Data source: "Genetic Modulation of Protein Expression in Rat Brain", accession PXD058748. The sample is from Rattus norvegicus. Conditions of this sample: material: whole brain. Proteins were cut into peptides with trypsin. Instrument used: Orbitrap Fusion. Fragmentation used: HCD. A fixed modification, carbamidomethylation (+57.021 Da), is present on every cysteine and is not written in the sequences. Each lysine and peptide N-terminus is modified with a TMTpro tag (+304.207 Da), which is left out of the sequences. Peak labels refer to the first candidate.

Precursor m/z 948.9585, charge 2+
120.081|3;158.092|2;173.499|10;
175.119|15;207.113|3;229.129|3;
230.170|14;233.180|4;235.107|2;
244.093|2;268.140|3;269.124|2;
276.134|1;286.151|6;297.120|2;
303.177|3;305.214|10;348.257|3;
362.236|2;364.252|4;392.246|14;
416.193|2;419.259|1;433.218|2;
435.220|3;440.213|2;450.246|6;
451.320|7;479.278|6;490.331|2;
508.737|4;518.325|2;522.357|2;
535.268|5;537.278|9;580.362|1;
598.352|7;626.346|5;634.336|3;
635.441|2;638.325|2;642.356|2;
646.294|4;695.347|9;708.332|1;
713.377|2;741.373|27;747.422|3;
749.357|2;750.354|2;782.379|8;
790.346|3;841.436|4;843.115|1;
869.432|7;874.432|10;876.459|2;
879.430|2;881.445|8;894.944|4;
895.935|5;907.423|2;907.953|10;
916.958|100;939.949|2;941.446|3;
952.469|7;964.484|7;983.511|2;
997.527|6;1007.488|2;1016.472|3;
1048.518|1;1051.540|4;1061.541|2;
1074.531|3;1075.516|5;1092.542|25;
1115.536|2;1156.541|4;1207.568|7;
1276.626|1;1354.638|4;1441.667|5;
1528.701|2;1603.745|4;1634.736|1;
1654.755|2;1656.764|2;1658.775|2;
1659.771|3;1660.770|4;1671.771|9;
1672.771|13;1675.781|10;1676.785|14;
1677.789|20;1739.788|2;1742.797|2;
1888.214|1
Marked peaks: 175.119 is y1+ +R; 303.177 is y2+ +Q; 450.246 is y3+ +F; 537.278 is y4+ +S; 638.325 is y5+ +T; 695.347 is y6+ +G; 782.379 is y7+ +S; 881.445 is y8+ +V; 1156.541 is y10+ +QM[Oxidation]; 392.246 is b1+ +S; 479.278 is b2+ +S; 626.346 is b3+ +F; 741.373 is b4+ +D; 869.432 is b5+ +Q; 1016.472 is b6+ +M[Oxidation]; 1115.536 is b7+ +V; 158.092 is y1-NH3+; 286.151 is y2-NH3+; 433.218 is y3-NH3+; 964.484 is y9-CH4SO+; 1092.542 is y10-CH4SO+; 1207.568 is y11-CH4SO+; 1354.638 is y12-CH4SO+; 1441.667 is y13-CH4SO+; 952.469 is b6-CH4SO+; 1051.540 is b7-CH4SO+; 364.252 is a1+; 598.352 is a3+; 713.377 is a4+; 841.436 is a5+; 916.958 is p-CH4SO++; 939.949 is p-H2O++; 120.081 is imm(F); 305.214 is intact tag
Proposed peptides:
- SSFDQM[Oxidation]VSGTSFQR (0.99)
Chemical formula: C74[13C]7H126N20[15N]2O28S; Precursor mass error: +0.9 ppm; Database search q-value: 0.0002; Taxon: Rattus norvegicus
Further peaks fit a co-eluting peptide: DDVIENAPTAHTEEYSGEEK (3+, m/z 948.13): 451.320 is y1+; 535.268 is b2+; 580.362 is y2+; 634.336 is b3+; 747.422 is b4+; 876.459 is b5+; 1061.541 is b7+